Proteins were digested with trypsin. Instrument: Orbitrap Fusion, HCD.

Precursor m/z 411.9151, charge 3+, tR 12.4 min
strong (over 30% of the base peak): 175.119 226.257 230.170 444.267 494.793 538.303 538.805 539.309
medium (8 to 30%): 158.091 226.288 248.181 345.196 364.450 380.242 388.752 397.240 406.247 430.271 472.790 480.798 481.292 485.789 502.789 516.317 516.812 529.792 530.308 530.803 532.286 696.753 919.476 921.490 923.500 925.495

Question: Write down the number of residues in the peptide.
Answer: Residue count: 7.

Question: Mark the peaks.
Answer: 175.119 y1, 532.286 y5, 345.196 b1, 380.242 b3 2+, 444.267 b4 2+, 494.793 b5 2+, 530.308 b6 2+, 158.091 y1-NH3, 485.789 b5-H2O 2+, 406.247 parent-NH3 3+, 230.170 cleaved tag

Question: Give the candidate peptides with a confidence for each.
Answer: [TMT6plex]-DK[TMT6plex]GQTAR, probability 98%

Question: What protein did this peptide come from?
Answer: Lariat debranching enzyme (DBR1, Q9UK59), residues 241 to 247; number of other genes with the same peptide: 1.